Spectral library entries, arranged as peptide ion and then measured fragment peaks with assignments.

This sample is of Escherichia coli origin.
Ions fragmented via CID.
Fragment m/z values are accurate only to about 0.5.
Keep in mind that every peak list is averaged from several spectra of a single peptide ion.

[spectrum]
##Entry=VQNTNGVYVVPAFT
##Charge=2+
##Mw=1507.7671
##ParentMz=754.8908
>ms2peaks
267.2   2.70 (y2); 316.1   3.77; 417.2   4.10 (y4-H2O); 418.3   1.40 (y4-H2O M+1); 435.2   57.52 (y4); 436.3   7.28 (y4 M+1); 516.2   3.28 (y5-H2O); 534.2   56.25 (y5); 535.3   9.85 (y5 M+1); 557.2   1.93;
614.2   1.85; 615.2   1.53; 622.2   2.09; 633.2   4.90 (y6); 634.0   1.34; 639.9   1.66; 642.7   1.41; 645.8   1.70; 648.5   1.52; 655.8   8.60;
677.4   2.35; 678.3   1.42; 686.5   3.09; 695.1   32.13 (b7-H2O); 696.3   25.39; 697.3   8.07; 700.4   1.53; 713.2   58.98 (b7); 714.1   18.63 (b7 M+1); 715.3   1.96;
717.5   1.33; 723.6   2.66; 728.7   3.45; 731.2   1.56; 734.4   1.47; 736.5   2.78; 737.6   8.47; 738.6   2.87; 741.7   1.80; 778.3   4.09 (y7-H2O);
796.2   50.78 (y7); 797.2   15.81 (y7 M+1); 798.0   1.49; 858.4   2.01 (b8-H2O); 859.4   1.49; 876.1   6.54 (b8); 877.4   2.65 (y8-H2O); 897.7   2.01; 952.3   2.15 (y9); 957.4   5.94 (b9-H2O);
958.4   8.52 (b9-NH3); 959.3   4.75 (b9-NH3 M+1); 975.3   60.84 (b9); 976.2   23.46 (b9 M+1); 977.2   2.40; 1002.7   1.59; 1056.3   7.88 (b10-H2O); 1057.3   11.88 (b10-NH3); 1058.4   3.67 (b10-NH3 M+1); 1074.3   100.00 (b10);
1075.3   36.45 (b10 M+1); 1076.3   5.28; 1242.5   6.64 (b12); 1243.5   2.58 (b12 M+1)
Est. probability: 0.99

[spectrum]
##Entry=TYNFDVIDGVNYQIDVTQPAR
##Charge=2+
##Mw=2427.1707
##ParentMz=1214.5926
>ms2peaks
454.2   31.57 (y4-NH3); 471.4   16.15 (y4); 573.4   17.36; 574.1   9.62; 624.9   16.54; 671.3   14.90 (y6); 673.6   4.70; 685.0   9.15; 713.2   7.30; 786.5   77.39 (y7);
787.3   26.03; 836.0   16.42 (y15-H2O++); 852.8   18.66; 899.6   25.73 (y8); 940.5   6.05 (a8); 1027.5   25.44 (y9); 1069.2   12.44; 1097.1   9.81; 1124.3   25.17 (b10); 1178.1   34.35;
1190.5   34.25 (y10); 1191.4   10.26 (y10 M+1); 1195.9   30.79; 1197.4   41.60; 1239.3   9.98; 1304.5   100.00 (y11); 1305.5   44.21 (y11 M+1); 1307.0   6.63; 1383.7   24.84 (b12-H2O); 1399.2   14.12;
1401.8   21.33 (b12); 1444.6   13.34; 1460.8   40.01 (y13); 1461.8   35.25 (y13 M+1); 1559.0   10.45; 1575.6   63.38 (y14); 1576.5   30.47 (y14 M+1); 1625.5   25.29; 1642.9   10.30 (b14); 1643.6   7.66;
1689.9   31.10; 1757.6   8.38 (b15); 1788.3   19.52; 1822.1   10.95; 1839.4   20.57; 1857.0   15.88 (b16); 1940.0   7.31 (b17-H2O)
Est. probability: 0.99

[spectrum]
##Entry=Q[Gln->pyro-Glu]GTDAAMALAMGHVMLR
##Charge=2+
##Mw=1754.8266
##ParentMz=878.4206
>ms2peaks
385.1   16.05 (b4); 390.1   13.51; 419.3   15.87 (y3); 456.0   39.26 (b5); 509.1   9.84 (b6-H2O); 518.3   19.57 (y4); 525.1   18.49; 525.6   12.06; 527.1   77.54 (b6); 528.1   15.99 (b6 M+1);
558.3   8.73; 576.2   21.40; 596.1   16.15; 615.4   11.43 (y11++); 620.5   13.67; 651.0   8.73 (y12++); 655.4   26.03 (y5); 658.0   51.71 (b7); 659.1   13.01 (b7 M+1); 686.5   40.48 (y13++);
689.3   16.61; 712.3   82.42 (y6); 713.3   24.08 (y6 M+1); 729.1   81.01 (b8); 730.1   28.22 (b8 M+1); 731.3   9.05; 743.5   9.93; 793.0   17.08; 819.2   15.01; 842.1   32.42 (b9);
843.3   76.86 (y7); 844.3   23.82 (y7 M+1); 845.4   9.52; 859.6   11.71; 860.4   11.96; 861.2   7.77; 869.1   31.91 (precursor-H2O++); 870.0   14.25; 913.1   21.98 (b10); 914.3   100.00 (y8);
915.4   34.72 (y8 M+1); 916.4   15.44; 930.4   15.17; 987.4   12.81; 1027.4   54.44 (y9); 1028.4   24.79 (y9 M+1); 1029.4   9.20; 1045.4   11.46; 1066.2   8.90; 1098.4   50.39 (y10);
1099.4   24.65 (y10 M+1); 1100.4   10.26; 1102.4   10.87; 1103.4   8.26; 1179.3   12.13; 1229.4   23.11 (y11); 1230.4   13.71 (y11 M+1); 1238.3   11.60 (b13); 1239.4   13.83; 1337.3   15.89 (b14);
1338.4   8.35 (b14 M+1); 1347.3   9.00; 1354.4   7.82 (y13-NH3); 1581.3   10.39
Est. probability: 0.99

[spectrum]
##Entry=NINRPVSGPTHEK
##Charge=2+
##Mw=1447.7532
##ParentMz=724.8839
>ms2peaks
285.2   7.00; 462.6   6.24; 470.3   5.51 (a4); 481.3   4.00 (b4-NH3); 498.3   12.40 (b4); 537.5   6.82; 544.6   5.80; 554.4   6.16 (y10++); 564.3   8.25; 565.5   20.15;
571.2   3.92; 574.3   4.47; 576.5   7.14; 578.8   13.32; 587.5   30.71 (b11++); 588.0   11.47; 594.9   4.55; 608.8   5.58; 609.5   4.92; 611.5   8.31 (y5 or y11++);
629.4   8.54; 637.7   10.92; 643.0   18.77; 643.7   10.97; 652.0   100.00 (b12++); 653.0   14.50; 659.0   7.07; 660.9   58.06; 661.7   8.61; 664.4   5.98;
666.3   6.44; 668.2   6.23; 671.9   25.46; 672.7   4.40; 688.7   13.24; 694.4   37.50 (b6); 695.3   22.09 (b6 M+1); 699.3   9.72; 704.0   11.08; 706.2   7.42;
707.3   12.31; 708.1   38.33; 708.6   7.57; 715.9   84.03 (precursor-H2O++); 716.8   13.42; 738.6   5.65; 755.3   10.75 (y7); 765.1   4.17; 781.6   5.81 (b7); 782.5   7.91;
805.5   4.40; 838.5   13.65 (b8); 951.2   22.38; 952.5   10.75; 953.6   3.89; 1018.5   9.21 (b10-H2O); 1019.8   6.58; 1036.6   5.95 (b10); 1039.0   6.54; 1068.0   7.89;
1145.9   10.27; 1173.7   13.68 (b11); 1174.7   7.19 (b11 M+1); 1221.5   4.62 (y11)
Est. probability: 0.99

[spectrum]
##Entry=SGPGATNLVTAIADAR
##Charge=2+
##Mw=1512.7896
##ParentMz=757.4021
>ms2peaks
246.2   12.98 (y2); 352.2   7.37 (b5-H2O); 361.2   6.03 (y3); 370.3   4.72 (b5); 432.3   15.98 (y4); 435.3   4.38; 453.1   5.07 (b6-H2O); 545.3   18.81 (y5); 550.2   7.74; 567.4   4.74 (b7-H2O);
568.2   7.69 (b7-NH3); 616.3   19.08 (y6); 617.4   5.39 (y6 M+1); 663.3   9.18; 676.6   29.76 (y14-H2O++); 678.4   4.51; 680.4   12.92 (b8-H2O); 681.4   17.42 (b8-NH3); 682.5   4.52 (b8-NH3 M+1); 685.5   100.00 (y14++);
686.5   6.00; 689.0   4.82; 698.3   11.01 (b8); 706.6   4.58; 714.5   4.29; 717.4   68.02 (y7); 718.4   16.66 (y7 M+1); 721.6   16.46; 722.4   4.55; 727.0   5.38;
730.7   7.91; 731.6   4.70; 762.4   8.17; 779.3   15.17 (b9-H2O); 780.5   9.53; 797.4   9.25 (b9); 798.5   6.58; 816.5   59.86 (y8); 817.5   18.23 (y8 M+1); 844.6   4.91;
880.3   6.00 (b10-H2O); 881.5   4.85; 898.5   5.94 (b10); 929.6   19.23 (y9); 930.6   9.51 (y9 M+1); 934.4   7.05; 951.5   8.57 (b11-H2O); 952.5   4.86; 969.6   5.91 (b11); 1043.5   29.66 (y10);
1044.6   14.65 (y10 M+1); 1064.5   8.95 (b12-H2O); 1065.5   6.36; 1082.5   10.43 (b12); 1083.5   6.89 (b12 M+1); 1144.5   37.94 (y11); 1145.6   20.76 (y11 M+1); 1153.6   4.75 (b13); 1215.6   4.28 (y12); 1250.6   4.10 (b14-H2O);
1251.5   4.29 (b14-NH3); 1268.5   8.41 (b14); 1269.5   6.57 (b14 M+1); 1272.6   4.52 (y13)
Est. probability: 0.99